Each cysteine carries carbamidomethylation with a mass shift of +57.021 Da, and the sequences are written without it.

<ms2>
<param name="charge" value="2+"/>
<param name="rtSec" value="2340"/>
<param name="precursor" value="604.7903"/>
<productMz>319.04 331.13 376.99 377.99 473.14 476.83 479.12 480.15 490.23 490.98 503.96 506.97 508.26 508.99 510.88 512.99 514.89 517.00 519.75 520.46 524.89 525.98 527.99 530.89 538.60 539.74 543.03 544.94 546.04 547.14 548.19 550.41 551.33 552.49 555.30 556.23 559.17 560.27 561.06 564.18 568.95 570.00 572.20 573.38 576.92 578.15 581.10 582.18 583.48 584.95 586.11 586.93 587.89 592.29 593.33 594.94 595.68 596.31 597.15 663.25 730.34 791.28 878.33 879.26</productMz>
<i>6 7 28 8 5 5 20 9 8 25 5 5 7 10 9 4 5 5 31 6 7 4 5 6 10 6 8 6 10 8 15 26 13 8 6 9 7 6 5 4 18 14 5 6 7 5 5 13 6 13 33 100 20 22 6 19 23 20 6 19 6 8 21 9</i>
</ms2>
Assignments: y3 = 319.04 | y4 = 479.12 | y5 = 592.29 | y6 = 663.25 | y7 = 791.28 | y8 = 878.33 | y9++ = 519.75 | y10++ = 548.19 | b3 = 331.13 | b5 = 546.04 | b7 = 730.34 | p-H2O++ = 595.68 | y5 isotope = 593.33 | y8 isotope = 879.26
Putative IDs:
#1 LGCSQALCTAK | 99%
Modifications: only the fixed ones; Formula: C48H85N15O17S2; Calculated mass: 1207.5689 Da; Error: -2.4 ppm; Share of listed intensity explained: 26%; Cleavages seen: 8 of 10; Measured neutral mass: 1207.566 Da; Stretches of unproven order: T9-K11

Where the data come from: The sample was taken from Pieris rapae rapae. The study characterizes the sperm proteome of the Cabbage White butterfly, comparing fertilizing eupyrene sperm with anucleate apyrene sperm. Sperm morphs were separated by panning from wild-caught adult males, pooled three males per biological replicate (six per morph), and analyzed label-free with technical replicates. Conditions of this sample: health: wild-caught adult male. The digesting enzyme was trypsin. Run on Orbitrap Fusion Lumos, fragmented with CID. Fragment m/z values are accurate only to about 0.5.